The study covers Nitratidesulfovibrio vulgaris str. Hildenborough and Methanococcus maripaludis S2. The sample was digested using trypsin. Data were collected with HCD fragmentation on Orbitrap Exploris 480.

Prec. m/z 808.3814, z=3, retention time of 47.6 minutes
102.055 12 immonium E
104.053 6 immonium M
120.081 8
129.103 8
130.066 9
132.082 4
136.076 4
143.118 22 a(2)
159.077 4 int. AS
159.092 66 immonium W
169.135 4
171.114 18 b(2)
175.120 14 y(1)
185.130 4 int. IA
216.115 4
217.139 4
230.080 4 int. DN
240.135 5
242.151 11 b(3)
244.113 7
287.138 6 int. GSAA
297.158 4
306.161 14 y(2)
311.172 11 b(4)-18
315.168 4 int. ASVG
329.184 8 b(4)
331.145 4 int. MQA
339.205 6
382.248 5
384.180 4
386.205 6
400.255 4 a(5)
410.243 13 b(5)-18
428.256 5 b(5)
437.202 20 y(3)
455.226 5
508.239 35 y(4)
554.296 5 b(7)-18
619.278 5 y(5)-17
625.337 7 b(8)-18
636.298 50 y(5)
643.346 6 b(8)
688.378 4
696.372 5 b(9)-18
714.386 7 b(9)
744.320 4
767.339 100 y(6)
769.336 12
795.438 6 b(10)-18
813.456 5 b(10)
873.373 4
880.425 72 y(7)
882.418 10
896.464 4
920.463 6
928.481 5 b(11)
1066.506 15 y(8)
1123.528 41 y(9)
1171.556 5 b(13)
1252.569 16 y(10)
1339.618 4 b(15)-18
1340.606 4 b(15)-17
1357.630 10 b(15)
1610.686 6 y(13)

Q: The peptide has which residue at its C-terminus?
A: Arginine (R).

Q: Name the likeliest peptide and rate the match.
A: GIASVGSAAVDNEEGWLMQAMMR
Reliability: 99%

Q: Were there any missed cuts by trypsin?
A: No missed cleavages.